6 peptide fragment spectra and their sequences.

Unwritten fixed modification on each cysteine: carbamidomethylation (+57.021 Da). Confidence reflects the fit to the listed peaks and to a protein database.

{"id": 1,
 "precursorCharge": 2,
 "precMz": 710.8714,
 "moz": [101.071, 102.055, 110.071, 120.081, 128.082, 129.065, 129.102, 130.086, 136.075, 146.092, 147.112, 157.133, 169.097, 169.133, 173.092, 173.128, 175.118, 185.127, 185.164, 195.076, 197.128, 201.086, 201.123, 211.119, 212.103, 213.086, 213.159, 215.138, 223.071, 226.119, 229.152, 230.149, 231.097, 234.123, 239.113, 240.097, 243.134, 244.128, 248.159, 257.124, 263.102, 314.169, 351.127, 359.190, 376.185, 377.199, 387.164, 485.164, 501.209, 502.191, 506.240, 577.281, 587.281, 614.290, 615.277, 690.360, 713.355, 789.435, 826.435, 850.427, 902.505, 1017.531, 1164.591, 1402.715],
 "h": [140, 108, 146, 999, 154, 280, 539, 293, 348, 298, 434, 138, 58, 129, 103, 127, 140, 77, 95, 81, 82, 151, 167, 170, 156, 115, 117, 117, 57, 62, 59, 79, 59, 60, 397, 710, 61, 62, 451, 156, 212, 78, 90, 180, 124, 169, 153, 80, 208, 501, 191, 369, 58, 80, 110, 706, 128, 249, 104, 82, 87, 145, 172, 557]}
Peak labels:
- F immonium, 120.081
- b2-NH3, 240.097
- y6, 690.360
- y1-H2O, 129.102
- b4-NH3, 502.191
- y2, 248.159
- y1, 147.112
- b2-H2O, 239.113
- y5, 577.281
- y1-NH3, 130.086
- y7, 789.435
- int FD, 263.102
- b4-H2O, 501.209
- y4, 506.240
- y3-H2O, 359.190
- y10, 1164.591
- y3, 377.199
- b2, 257.124
- b3-NH3, 387.164
- int AE, 201.086
- y9, 1017.531
- a1, 101.071
- int LA-CO, 157.133
- b6-H2O, 713.355
- int FDI, 376.185
- int IV, 213.159
- int ET-H2O, 213.086
- b5-NH3, 615.277
- E immonium, 102.055
- b7-H2O, 826.435
- int AE-CO, 173.092
- int IV-CO, 185.164
- y8, 902.505
- b5-H2O, 614.290
- y2-H2O, 230.149
- int LAE, 314.169
- int LA, 185.127
- int ET, 231.097
Candidate sequences:
1. QQFDIVLAEETK (prob. 99%)

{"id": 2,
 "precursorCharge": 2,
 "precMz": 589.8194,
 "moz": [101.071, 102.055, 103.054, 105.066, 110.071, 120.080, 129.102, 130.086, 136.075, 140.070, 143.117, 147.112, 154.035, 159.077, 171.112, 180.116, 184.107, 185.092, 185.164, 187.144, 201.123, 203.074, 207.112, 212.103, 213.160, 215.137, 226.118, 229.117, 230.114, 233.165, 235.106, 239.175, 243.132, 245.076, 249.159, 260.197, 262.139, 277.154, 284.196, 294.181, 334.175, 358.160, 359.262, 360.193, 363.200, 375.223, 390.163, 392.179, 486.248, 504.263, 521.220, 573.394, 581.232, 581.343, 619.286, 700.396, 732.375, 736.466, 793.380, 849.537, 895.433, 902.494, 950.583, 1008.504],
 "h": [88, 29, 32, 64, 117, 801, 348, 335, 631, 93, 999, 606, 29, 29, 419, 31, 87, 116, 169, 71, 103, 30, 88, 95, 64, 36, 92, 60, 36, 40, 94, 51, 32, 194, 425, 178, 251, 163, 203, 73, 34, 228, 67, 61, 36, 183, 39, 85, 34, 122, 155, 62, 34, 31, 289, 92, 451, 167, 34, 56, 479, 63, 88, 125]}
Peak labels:
- a2, 143.117
- Y immonium, 136.075
- y1, 147.112
- y7, 895.433
- y6, 732.375
- int IY-CO, 249.159
- b2, 171.112
- y1-H2O, 129.102
- y1-NH3, 130.086
- y5, 619.286
- y2, 262.139
- int IDE, 358.160
- b3, 284.196
- int DE, 245.076
- y3, 375.223
- int IY, 277.154
- int YIDE, 521.220
- y4, 504.263
- int ID-CO, 201.123
- int YID, 392.179
- int ID, 229.117
- int EI-CO, 215.137
- int EI, 243.132
- E immonium, 102.055
Candidate sequences:
1. GIIYIDEIDK (prob. 99%)

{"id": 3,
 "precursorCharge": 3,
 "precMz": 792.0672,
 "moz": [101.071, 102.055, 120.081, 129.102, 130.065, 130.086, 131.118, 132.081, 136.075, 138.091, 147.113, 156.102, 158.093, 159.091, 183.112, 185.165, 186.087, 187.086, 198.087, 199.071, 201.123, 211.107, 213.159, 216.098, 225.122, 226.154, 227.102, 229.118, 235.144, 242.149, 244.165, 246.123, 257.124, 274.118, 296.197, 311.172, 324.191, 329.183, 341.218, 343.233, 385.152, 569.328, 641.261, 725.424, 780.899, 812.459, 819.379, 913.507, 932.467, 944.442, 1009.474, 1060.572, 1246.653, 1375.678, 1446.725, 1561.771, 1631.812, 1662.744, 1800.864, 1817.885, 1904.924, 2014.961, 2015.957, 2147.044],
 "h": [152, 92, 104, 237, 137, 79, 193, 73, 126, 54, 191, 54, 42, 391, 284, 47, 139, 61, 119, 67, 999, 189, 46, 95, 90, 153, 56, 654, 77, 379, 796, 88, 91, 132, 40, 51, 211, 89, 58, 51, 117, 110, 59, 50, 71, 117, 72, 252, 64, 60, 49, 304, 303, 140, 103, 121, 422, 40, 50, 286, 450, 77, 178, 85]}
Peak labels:
- a2, 201.123
- y2, 244.165
- b2, 229.118
- y16, 1904.924
- y14, 1631.812
- W immonium, 159.091
- int LQ, 242.149
- y9, 1060.572
- y10, 1246.653
- y15, 1817.885
- y8, 913.507
- y1-H2O, 129.102
- b3-H2O, 324.191
- y1, 147.113
- b2-H2O, 211.107
- y17-NH3, 2015.957
- y2-H2O, 226.154
- Q immonium, 101.071
- int AN, 186.087
- int SW, 274.118
- int QS-H2O, 198.087
- y7, 812.459
- y5, 569.328
- F immonium, 120.081
- y12, 1446.725
- int QS, 216.098
- a1, 102.055
- int ANA, 257.124
- int LQS, 329.183
- int SW-CO, 246.123
- y1-NH3, 130.086
- y13²⁺, 780.899
- y16-NH3²⁺, 944.442
- int VLQ, 341.218
- int PE, 227.102
- y3, 343.233
- int LQS-H2O, 311.172
- y15-NH3, 1800.864
- y6, 725.424
- int VL-CO, 185.165
- int VL, 213.159
- int AN-CO, 158.093
Candidate sequences:
1. EVLQSWANAEWFTSRPEVPK (prob. 99%)

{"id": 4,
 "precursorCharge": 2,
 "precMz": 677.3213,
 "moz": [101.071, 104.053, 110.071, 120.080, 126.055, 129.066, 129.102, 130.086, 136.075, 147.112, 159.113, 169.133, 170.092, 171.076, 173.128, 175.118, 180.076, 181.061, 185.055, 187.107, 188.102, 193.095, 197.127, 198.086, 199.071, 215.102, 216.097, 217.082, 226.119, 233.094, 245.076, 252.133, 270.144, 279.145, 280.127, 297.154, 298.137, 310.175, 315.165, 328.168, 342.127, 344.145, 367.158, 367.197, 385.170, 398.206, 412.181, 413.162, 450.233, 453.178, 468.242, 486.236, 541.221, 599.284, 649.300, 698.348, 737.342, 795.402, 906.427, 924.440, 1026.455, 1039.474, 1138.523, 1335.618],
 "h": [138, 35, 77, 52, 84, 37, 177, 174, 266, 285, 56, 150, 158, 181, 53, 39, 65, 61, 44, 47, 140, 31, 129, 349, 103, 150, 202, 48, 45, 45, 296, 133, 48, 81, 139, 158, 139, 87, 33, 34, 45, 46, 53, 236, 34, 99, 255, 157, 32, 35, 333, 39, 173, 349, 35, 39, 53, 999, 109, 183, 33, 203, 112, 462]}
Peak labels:
- y7, 795.402
- b2-H2O, 198.086
- y5, 599.284
- y4, 468.242
- int DE, 245.076
- y1, 147.112
- Y immonium, 136.075
- b4-H2O, 412.181
- y3, 367.197
- y9, 1039.474
- b2, 216.097
- y8, 924.440
- y1-H2O, 129.102
- y1-NH3, 130.086
- b5-H2O, 541.221
- b3-H2O, 297.154
- b4-NH3, 413.162
- int VD, 215.102
- int PV-CO, 169.133
- a2, 188.102
- b3-NH3, 298.137
- a1, 101.071
- int PV, 197.127
- y8-H2O, 906.427
- b2-NH3, 199.071
- y7²⁺, 398.206
- y2, 310.175
- int SV-CO, 159.113
- b7-H2O, 737.342
- int DE-CO, 217.082
- int SV, 187.107
- int VDE, 344.145
- int MT, 233.094
- int DEP, 342.127
- int PVMTG, 486.236
- y6, 698.348
- int MTGY, 453.178
- int PVMTGY, 649.300
- M immonium, 104.053
- int PVM, 328.168
- b3, 315.165
- b10-H2O, 1026.455
- y4-H2O, 450.233
Candidate sequences:
1. QSVDEPVMTGYK (prob. 99%)

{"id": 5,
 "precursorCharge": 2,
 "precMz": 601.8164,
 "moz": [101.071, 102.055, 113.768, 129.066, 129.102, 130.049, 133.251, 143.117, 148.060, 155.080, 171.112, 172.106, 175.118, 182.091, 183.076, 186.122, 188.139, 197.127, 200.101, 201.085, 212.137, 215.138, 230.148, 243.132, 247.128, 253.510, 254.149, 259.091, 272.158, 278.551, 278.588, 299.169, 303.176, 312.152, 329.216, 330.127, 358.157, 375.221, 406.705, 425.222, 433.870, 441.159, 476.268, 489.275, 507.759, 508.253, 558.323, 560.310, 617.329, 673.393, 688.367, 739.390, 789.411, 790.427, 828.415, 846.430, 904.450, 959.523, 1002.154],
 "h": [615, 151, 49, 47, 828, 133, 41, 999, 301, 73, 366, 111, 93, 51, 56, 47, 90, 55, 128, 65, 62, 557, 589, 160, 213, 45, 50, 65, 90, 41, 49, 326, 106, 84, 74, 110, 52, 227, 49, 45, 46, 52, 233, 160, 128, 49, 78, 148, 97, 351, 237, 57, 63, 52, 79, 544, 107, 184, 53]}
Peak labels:
- a2, 143.117
- Q immonium, 101.071
- b2, 171.112
- b3, 299.169
- y1, 148.060
- y4, 476.268
- y3, 375.221
- y2, 247.128
- E immonium, 102.055
- y1-H2O, 130.049
- y9-H2O²⁺, 507.759
- int AEE, 330.127
- y8, 904.450
- b8, 828.415
- int VTK, 329.216
- int EEV, 358.157
- y9-NH3²⁺, 508.253
Candidate sequences:
1. GLQAEEVTKVE (prob. 99%)

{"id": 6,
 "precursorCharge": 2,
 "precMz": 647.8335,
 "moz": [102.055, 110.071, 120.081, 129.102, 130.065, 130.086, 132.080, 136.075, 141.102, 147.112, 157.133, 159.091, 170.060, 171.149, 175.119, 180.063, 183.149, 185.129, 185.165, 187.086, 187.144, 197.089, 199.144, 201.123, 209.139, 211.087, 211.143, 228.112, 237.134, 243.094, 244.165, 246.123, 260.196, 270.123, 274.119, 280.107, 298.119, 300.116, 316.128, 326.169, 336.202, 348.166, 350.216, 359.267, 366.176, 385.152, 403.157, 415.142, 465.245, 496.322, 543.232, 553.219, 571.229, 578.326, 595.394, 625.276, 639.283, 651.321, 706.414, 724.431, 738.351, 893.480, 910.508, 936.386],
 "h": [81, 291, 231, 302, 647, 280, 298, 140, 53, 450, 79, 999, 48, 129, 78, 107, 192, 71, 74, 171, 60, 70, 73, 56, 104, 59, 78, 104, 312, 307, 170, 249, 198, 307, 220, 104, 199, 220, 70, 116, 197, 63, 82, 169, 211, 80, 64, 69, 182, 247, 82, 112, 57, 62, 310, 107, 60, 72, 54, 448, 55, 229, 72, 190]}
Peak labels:
- W immonium, 159.091
- y1, 147.112
- y6, 724.431
- int VH, 237.134
- y5, 595.394
- a2, 270.123
- y1-H2O, 129.102
- H immonium, 110.071
- y1-NH3, 130.086
- int WS-CO, 246.123
- y4, 496.322
- y7-NH3, 893.480
- int WS, 274.119
- int EVH, 366.176
- b2, 298.119
- y2, 260.196
- int VHV, 336.202
- b7, 936.386
- int EVHV, 465.245
- y3, 359.267
- b4-H2O, 553.219
- b2-H2O, 280.107
- int VH-CO, 209.139
- a4, 543.232
- int HVI, 350.216
- E immonium, 102.055
- b3, 385.152
- y7, 910.508
- int WE, 316.128
- int SWE, 403.157
- int EVH-H2O, 348.166
- b4, 571.229
- y6-H2O, 706.414
Candidate sequences:
1. [Gln->pyro-Glu]-QWSWEVHVIK (prob. 99%)

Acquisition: Proteolysis: trypsin. For these measurements the instrument was Q Exactive. Where isotope peaks gave a fragment's charge, it was converted to its singly charged m/z.